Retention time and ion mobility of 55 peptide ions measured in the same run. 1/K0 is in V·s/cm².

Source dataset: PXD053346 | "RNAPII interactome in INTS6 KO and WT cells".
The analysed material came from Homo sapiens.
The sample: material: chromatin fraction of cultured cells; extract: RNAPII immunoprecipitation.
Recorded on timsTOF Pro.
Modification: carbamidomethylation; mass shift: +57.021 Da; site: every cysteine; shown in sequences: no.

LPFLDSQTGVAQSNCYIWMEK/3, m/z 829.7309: 39.2 min, 1/K0 0.985
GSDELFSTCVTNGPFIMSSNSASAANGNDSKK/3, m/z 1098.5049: 31.2 min, 1/K0 1.038
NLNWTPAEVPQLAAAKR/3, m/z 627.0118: 29.2 min, 1/K0 0.891
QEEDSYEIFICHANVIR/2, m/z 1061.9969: 30.9 min, 1/K0 1.178
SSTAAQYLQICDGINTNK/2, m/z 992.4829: 26.4 min, 1/K0 1.123
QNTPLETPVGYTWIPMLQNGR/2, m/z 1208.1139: 42.0 min, 1/K0 1.250
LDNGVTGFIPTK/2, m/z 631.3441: 26.1 min, 1/K0 0.907
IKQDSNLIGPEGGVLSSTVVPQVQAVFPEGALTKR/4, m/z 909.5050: 37.3 min, 1/K0 1.034
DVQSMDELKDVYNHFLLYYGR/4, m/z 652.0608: 42.6 min, 1/K0 0.863
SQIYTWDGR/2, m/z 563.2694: 20.5 min, 1/K0 0.847
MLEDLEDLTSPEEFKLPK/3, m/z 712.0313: 36.4 min, 1/K0 0.912
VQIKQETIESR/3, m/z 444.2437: 11.5 min, 1/K0 0.762
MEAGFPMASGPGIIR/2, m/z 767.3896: 31.3 min, 1/K0 0.999
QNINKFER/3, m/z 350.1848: 8.9 min, 1/K0 0.669
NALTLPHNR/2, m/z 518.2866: 12.9 min, 1/K0 0.846
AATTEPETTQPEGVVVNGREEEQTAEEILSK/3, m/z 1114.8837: 30.3 min, 1/K0 1.101
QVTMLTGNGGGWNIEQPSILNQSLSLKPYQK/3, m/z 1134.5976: 37.5 min, 1/K0 1.072
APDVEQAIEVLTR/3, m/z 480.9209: 38.6 min, 1/K0 0.748
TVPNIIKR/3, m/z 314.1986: 13.8 min, 1/K0 0.691
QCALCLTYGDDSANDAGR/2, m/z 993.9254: 22.6 min, 1/K0 1.103
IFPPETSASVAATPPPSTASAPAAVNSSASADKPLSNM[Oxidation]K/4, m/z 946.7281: 24.4 min, 1/K0 1.177
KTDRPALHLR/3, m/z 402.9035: 8.8 min, 1/K0 0.713
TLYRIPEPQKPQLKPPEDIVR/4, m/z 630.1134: 23.8 min, 1/K0 0.927
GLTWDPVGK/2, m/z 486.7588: 25.3 min, 1/K0 0.798
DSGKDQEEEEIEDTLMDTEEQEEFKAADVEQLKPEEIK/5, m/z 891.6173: 35.2 min, 1/K0 1.044
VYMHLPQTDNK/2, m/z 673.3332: 16.3 min, 1/K0 0.943
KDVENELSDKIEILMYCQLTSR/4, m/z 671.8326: 39.7 min, 1/K0 0.883
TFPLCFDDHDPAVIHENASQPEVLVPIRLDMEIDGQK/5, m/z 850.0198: 39.6 min, 1/K0 1.082
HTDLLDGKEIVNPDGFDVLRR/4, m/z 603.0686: 29.4 min, 1/K0 0.857
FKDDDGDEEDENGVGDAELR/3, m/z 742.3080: 15.8 min, 1/K0 0.842
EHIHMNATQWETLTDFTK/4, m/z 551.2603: 29.5 min, 1/K0 0.829
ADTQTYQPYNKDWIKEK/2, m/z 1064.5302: 17.7 min, 1/K0 1.158
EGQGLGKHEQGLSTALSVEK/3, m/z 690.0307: 16.9 min, 1/K0 0.866
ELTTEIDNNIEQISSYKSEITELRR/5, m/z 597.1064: 33.7 min, 1/K0 0.846
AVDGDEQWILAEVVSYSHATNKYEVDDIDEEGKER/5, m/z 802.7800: 38.3 min, 1/K0 0.993
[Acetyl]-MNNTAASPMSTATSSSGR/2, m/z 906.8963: 20.3 min, 1/K0 1.058
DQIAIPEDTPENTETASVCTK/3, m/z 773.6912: 25.1 min, 1/K0 0.944
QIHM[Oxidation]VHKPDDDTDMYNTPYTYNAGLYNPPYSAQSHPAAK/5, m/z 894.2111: 21.8 min, 1/K0 1.003
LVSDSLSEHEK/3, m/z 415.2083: 10.9 min, 1/K0 0.748
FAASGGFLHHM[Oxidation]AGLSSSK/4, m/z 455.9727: 16.5 min, 1/K0 0.817
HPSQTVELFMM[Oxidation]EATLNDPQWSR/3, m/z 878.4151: 36.2 min, 1/K0 0.959
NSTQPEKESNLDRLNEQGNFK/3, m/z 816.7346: 14.8 min, 1/K0 0.993
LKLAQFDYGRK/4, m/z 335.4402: 18.1 min, 1/K0 0.679
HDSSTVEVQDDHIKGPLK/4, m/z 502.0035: 13.2 min, 1/K0 0.767
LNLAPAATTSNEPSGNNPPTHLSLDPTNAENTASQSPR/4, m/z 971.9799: 26.4 min, 1/K0 1.028
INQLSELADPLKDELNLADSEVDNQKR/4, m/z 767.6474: 35.6 min, 1/K0 0.944
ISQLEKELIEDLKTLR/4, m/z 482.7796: 38.3 min, 1/K0 0.797
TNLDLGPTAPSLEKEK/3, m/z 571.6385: 20.7 min, 1/K0 0.845
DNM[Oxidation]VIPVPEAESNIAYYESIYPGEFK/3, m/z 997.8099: 41.6 min, 1/K0 1.076
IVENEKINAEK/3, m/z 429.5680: 8.8 min, 1/K0 0.764
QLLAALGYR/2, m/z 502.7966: 24.6 min, 1/K0 0.830
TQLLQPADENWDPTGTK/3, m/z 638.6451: 27.0 min, 1/K0 0.887
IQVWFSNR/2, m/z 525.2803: 26.8 min, 1/K0 0.861
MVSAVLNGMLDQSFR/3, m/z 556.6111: 37.1 min, 1/K0 0.852
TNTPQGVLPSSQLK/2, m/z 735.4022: 19.6 min, 1/K0 0.983